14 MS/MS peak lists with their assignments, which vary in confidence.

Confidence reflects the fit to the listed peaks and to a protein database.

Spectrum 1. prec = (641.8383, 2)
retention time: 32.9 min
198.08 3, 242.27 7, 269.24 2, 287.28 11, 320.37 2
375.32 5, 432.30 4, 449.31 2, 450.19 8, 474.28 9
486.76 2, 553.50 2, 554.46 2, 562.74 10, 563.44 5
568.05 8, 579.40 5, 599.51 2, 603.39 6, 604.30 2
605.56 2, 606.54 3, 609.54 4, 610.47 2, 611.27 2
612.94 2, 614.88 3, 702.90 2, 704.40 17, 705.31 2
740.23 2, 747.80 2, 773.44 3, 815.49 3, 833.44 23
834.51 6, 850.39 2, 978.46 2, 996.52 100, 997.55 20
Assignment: [+57.0215]-TKYETEVSLR (confidence 70%)
Peak annotations:
269.24 b2-18
287.28 b2
375.32 y3
432.30 b3-18
450.19 b3
474.28 y4
562.74 y9^2
579.40 b4
603.39 y5
604.30 y5 isotope
704.40 y6
705.31 y6 isotope
815.49 y7-18
833.44 y7
834.51 y7 isotope
996.52 y8
997.55 y8 isotope

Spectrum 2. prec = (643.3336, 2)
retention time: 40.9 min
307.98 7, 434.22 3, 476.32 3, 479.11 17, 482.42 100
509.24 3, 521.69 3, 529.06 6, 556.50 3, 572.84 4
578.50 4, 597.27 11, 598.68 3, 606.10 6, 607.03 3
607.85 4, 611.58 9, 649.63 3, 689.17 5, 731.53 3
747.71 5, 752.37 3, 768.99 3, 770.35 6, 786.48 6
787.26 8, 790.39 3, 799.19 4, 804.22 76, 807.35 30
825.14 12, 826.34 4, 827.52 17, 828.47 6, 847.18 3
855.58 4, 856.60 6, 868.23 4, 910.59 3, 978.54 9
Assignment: [+57.0215]-YSGNPLDPPLR (confidence 40%)
Peak annotations:
307.98 b2
479.11 b4
482.42 y4
597.27 y5
689.17 b6
787.26 b7-17
790.39 y7-17
804.22 b7
807.35 y7
978.54 y9

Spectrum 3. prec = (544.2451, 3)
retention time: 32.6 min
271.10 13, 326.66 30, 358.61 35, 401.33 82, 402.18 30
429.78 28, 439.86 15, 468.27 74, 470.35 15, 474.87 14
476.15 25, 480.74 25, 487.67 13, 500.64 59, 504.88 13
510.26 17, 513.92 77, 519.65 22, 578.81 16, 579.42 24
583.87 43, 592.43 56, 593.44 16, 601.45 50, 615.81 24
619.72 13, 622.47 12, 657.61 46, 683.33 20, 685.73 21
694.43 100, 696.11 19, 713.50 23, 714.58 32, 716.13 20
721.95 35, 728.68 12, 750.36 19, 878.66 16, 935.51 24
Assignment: [+57.0215]-WWEHGPENHPER (confidence 85%)
Peak annotations:
358.61 y9^3
401.33 y3
439.86 y7^2
468.27 y8^2
601.45 y10^2
615.81 b9^2
694.43 y11^2
728.68 b11^2
878.66 y7
935.51 y8

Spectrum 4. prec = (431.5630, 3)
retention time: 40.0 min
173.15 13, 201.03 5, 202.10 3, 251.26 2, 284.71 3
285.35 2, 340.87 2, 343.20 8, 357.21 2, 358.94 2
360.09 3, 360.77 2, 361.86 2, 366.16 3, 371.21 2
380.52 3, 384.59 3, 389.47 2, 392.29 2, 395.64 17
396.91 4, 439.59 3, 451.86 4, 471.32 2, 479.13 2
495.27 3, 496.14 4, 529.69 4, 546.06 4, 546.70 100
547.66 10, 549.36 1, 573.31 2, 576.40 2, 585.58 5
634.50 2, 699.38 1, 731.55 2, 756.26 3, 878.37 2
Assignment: SITLFPDEN[+0.9840]KK (confidence 70%)
Peak annotations:
173.15 a2
201.03 b2
366.16 y6^2
546.70 y9^2
634.50 y5
878.37 y7

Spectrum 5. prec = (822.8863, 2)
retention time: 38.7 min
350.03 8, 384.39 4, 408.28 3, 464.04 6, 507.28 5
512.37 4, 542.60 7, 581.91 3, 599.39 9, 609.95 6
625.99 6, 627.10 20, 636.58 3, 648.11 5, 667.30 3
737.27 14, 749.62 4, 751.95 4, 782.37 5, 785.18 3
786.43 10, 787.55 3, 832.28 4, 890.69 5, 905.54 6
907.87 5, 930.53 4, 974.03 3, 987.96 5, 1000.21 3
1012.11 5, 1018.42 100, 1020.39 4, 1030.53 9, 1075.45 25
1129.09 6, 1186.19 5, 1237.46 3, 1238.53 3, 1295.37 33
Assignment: [+57.0215]-YEGGYPALTEVM[+15.9949]NK (confidence 55%); alternatively YE[+57.0215]GGYPALTEVM[+15.9949]NK (confidence 15%)
Same sequence; the site is what is uncertain.
Peak annotations (top candidate):
350.03 b2
464.04 b4
507.28 y4
627.10 b5
737.27 y6
832.28 y7-18
1018.42 y9
1237.46 b11
1238.53 y11
1295.37 y12

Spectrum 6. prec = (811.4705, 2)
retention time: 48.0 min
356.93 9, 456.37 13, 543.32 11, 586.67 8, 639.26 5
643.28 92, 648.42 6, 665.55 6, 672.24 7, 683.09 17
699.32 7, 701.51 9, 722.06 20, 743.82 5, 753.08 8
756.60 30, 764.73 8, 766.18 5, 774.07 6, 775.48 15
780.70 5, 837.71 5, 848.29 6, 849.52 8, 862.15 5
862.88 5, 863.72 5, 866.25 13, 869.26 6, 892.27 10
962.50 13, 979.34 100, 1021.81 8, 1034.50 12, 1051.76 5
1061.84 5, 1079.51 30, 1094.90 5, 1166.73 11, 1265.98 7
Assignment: [+57.0215]-SIVVSPILIPENQR (confidence 70%)
Peak annotations:
356.93 b3
456.37 b4
543.32 b5
643.28 y5
683.09 y12^2
756.60 y6
848.29 b8-18
866.25 b8
869.26 y7
979.34 b9
1079.51 y9
1166.73 y10

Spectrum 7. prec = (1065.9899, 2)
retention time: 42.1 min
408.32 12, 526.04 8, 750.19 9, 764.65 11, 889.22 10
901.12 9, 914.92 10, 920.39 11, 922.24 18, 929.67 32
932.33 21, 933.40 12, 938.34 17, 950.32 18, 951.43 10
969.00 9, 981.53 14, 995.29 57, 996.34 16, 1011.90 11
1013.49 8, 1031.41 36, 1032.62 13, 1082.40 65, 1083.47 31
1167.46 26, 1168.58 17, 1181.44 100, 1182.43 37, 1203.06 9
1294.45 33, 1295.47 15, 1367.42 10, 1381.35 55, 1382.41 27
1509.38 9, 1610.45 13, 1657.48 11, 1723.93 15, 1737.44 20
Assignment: LC[+57.0215]GSGFQSIVSGC[+71.0371]QEIC[+57.0215]SK (confidence 90%)
Peak annotations:
750.19 b7
901.12 y16^2
920.39 y17-18^2 or y7-18
929.67 y17^2
932.33 b9-18
933.40 b9-18 isotope
938.34 y7
950.32 b9
951.43 b9 isotope
995.29 y8
996.34 y8 isotope
1031.41 b10-18
1082.40 y9
1083.47 y9 isotope
1181.44 y10
1182.43 y10 isotope
1294.45 y11
1295.47 y11 isotope
1367.42 b13
1381.35 y12
1382.41 y12 isotope

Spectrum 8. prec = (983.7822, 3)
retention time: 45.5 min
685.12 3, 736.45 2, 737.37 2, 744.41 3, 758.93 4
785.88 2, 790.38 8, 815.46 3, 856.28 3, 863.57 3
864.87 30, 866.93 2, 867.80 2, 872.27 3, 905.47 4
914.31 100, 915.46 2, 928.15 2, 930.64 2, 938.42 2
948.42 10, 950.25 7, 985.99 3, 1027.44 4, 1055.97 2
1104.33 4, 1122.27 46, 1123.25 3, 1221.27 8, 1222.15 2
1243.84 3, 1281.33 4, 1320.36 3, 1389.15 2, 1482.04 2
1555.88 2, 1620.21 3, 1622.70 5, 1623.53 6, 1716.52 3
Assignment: [+57.0215]-TC[+57.0215]DIKDPSQNINWVVPEGGGGPAYNGM[+15.9949] (confidence 25%)
Peak annotations:
790.38 b6
815.46 b13^2
864.87 b14^2
914.31 b15^2
1027.44 b17^2
1055.97 b18^2
1122.27 y12
1123.25 y12 isotope
1221.27 y13
1222.15 y13 isotope
1320.36 y14

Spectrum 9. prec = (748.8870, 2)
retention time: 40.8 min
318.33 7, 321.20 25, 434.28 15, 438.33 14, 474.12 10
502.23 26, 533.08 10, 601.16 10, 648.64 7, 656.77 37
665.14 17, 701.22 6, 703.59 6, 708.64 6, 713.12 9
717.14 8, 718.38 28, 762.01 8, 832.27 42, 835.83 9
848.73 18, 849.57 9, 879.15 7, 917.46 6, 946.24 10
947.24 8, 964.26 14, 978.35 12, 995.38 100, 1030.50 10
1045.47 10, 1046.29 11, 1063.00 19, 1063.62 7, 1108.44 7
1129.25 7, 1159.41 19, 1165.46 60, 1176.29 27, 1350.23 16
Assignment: ALM[+15.9949]GLYNGQVLC[+71.0371]K (confidence 90%)
Peak annotations:
321.20 y2
434.28 y3
474.12 a5
502.23 b5
533.08 y4
656.77 y11^2
665.14 b6
701.22 y6-17
713.12 y12^2
718.38 y6
762.01 b7-17
832.27 y7
946.24 b9-18
964.26 b9
978.35 y8-17
995.38 y8
1045.47 b10-18
1046.29 b10-17
1063.62 b10
1108.44 y9
1159.41 b11-17
1165.46 y10
1176.29 b11

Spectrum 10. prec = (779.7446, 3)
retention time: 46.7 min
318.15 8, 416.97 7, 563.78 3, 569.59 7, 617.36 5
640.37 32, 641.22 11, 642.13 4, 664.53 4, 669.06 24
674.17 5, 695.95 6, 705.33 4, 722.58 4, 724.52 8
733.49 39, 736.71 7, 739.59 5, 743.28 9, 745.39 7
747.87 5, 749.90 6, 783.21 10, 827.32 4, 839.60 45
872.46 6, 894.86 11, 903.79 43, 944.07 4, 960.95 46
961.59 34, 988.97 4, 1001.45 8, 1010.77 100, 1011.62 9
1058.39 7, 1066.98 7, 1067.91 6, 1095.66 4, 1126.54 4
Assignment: M[+15.9949]GLVDQLVEPLGPGIKSPEE[+57.0215]R (confidence 25%); alternatively M[+15.9949]GLVDQLVEPLGPGIKSPE[+57.0215]ER (confidence 15%); alternatively M[+15.9949]GLVDQLVE[+57.0215]PLGPGIKSPEER (confidence 15%); alternatively M[+15.9949]GLVDQLVEPLGPGIK[+57.0215]SPEER (confidence 10%)
Same sequence; the site is what is uncertain.
Peak annotations (top candidate):
318.15 b3
563.78 y10^2
669.06 y12^2
733.49 y13^2
745.39 a7
783.21 y14^2
839.60 y15^2
872.46 b8
894.86 y16-18^2 or y16-17^2
903.79 y16^2
960.95 y17^2
988.97 b19^2
1001.45 b9
1010.77 y18^2
1066.98 y19^2
1095.66 y20^2
1126.54 y10

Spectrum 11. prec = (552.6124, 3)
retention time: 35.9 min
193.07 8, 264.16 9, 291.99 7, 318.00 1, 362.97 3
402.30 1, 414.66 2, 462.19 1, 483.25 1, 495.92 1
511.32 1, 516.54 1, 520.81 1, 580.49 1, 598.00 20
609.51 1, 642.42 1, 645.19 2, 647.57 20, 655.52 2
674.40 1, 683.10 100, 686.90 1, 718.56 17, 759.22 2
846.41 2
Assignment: [+57.0215]-YAAVTQFEATDARR (confidence 35%)
Peak annotations:
193.07 a1
264.16 a2
291.99 b2
362.97 b3
598.00 y10^2
647.57 y11^2
683.10 y12^2
718.56 y13^2

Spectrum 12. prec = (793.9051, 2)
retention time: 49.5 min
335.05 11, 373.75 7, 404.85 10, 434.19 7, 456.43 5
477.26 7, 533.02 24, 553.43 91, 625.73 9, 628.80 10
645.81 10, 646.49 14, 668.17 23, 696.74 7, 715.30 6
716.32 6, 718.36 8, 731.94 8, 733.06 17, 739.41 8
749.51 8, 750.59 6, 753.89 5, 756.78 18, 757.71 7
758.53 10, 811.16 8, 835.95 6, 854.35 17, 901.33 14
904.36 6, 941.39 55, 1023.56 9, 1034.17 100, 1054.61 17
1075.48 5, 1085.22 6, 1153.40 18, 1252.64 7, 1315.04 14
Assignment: [+57.0215]-NYVVLSWDPPSPR (confidence 75%)
Peak annotations:
335.05 b2
434.19 b3
533.02 b4
553.43 y5
646.49 b5
668.17 y6
715.30 b6-18
733.06 b6
854.35 y7
901.33 b7-18
941.39 y8
1034.17 b8
1054.61 y9
1153.40 y10
1252.64 y11

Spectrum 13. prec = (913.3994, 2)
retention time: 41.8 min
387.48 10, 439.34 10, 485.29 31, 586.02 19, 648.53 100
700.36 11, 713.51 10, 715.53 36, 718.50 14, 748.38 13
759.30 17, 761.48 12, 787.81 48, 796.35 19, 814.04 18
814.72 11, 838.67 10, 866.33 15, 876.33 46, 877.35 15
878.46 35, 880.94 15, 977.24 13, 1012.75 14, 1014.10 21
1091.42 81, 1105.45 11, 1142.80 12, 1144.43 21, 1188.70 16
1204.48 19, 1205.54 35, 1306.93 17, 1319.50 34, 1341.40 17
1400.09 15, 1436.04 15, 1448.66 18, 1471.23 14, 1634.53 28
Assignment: SFGSQNNNTDIM[+31.9898]FYR (confidence 90%)
Peak annotations:
485.29 y3
648.53 y4
715.53 y11-18^2
761.48 y5
796.35 y13^2
876.33 y6
877.35 y6 isotope
977.24 y7
1091.42 y8
1205.54 y9
1319.50 y10
1341.40 b12
1634.53 b14-17

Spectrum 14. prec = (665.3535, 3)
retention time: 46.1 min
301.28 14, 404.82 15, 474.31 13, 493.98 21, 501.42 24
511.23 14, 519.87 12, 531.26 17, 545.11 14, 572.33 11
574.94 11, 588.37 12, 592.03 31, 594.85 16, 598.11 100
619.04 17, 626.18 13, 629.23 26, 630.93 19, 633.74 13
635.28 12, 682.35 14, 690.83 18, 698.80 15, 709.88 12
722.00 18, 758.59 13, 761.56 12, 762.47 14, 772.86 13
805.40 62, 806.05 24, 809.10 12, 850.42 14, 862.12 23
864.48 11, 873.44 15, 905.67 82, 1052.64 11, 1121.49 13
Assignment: LASLSE[+14.0157]KPPAIDWAYYR (confidence 85%)
Peak annotations:
493.98 y7^2
501.42 y3
572.33 y4
598.11 y15-18^3
619.04 b12^2
626.18 y10^2
690.83 y11^2
758.59 y5
805.40 y13^2
862.12 y14^2
873.44 y6
905.67 y15^2
1121.49 b11

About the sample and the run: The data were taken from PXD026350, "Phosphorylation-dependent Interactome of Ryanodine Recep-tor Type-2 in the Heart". This sample is of Mus musculus origin. Sample details: material: heart ventricle lysate. Protease for the digest: trypsin. MS instrument: LTQ Orbitrap Discovery | fragmentation: CID. Fragments were measured at unit resolution, so match them within 0.5 m/z.